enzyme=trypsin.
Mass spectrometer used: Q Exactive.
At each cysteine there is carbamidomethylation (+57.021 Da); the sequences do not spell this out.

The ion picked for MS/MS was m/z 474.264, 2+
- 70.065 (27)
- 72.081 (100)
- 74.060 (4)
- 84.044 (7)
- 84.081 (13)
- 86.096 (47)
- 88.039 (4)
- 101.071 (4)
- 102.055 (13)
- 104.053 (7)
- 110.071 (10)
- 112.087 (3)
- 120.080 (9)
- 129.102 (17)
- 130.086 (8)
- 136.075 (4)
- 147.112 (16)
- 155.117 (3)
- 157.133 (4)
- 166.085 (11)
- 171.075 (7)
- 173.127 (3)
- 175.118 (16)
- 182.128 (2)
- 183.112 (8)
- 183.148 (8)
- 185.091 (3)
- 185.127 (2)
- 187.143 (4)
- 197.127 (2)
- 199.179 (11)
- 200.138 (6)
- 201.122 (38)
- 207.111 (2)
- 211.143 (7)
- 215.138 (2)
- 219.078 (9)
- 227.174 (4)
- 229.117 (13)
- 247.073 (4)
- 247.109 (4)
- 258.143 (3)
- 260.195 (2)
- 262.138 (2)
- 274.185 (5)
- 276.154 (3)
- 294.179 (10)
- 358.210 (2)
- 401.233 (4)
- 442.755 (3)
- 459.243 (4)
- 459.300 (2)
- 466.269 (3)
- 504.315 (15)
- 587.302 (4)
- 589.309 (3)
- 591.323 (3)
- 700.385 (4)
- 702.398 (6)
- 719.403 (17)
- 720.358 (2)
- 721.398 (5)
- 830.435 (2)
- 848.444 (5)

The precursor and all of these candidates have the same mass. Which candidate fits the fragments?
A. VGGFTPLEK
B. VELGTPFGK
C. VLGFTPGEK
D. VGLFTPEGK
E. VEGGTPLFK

Best fit: E

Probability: 99%
Peak labels:
m/z 70.065: immonium P
m/z 72.081: immonium V
m/z 74.060: immonium T
m/z 84.044: immonium E-18
m/z 84.081: immonium K-17
m/z 86.096: immonium L/I
m/z 102.055: immonium E
m/z 120.080: immonium F
m/z 129.102: y1-18
m/z 130.086: y1-17
m/z 147.112: y1
m/z 183.148: int. PL-28
m/z 201.122: a2
m/z 211.143: int. PL
m/z 229.117: b2
m/z 258.143: a3
m/z 294.179: y2
m/z 358.210: int. PLF
m/z 504.315: y4
m/z 719.403: y7
m/z 830.435: y8-18
m/z 848.444: y8